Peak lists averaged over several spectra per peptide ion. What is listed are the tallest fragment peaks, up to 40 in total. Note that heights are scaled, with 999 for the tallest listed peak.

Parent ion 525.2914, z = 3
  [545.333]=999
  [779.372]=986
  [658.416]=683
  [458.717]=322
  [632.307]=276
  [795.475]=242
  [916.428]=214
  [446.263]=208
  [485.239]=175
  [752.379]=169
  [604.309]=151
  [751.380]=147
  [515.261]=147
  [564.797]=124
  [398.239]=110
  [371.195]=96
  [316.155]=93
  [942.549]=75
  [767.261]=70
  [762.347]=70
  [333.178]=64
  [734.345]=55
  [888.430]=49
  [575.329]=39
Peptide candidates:
1. RVDNFFHIVLTGR (very high)
Theoretical neutral mass: 1572.8525 Da
Marked peaks: 545.333: y(5), 779.372: b(6), 658.416: y(6), 458.717: b(7)²⁺, 632.307: b(5), 795.475: y(7), 916.428: b(7), 446.263: y(4), 485.239: b(4), 604.309: a(5), 751.380: a(6), 515.261: b(8)²⁺, 564.797: b(9)²⁺, 398.239: y(7)²⁺, 371.195: b(3), 316.155: y(3)-NH3, 942.549: y(8), 762.347: b(6)-NH3, 333.178: y(3), 888.430: a(7)

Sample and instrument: The sample analysed here came from Zea mays. The fragments were produced by CID.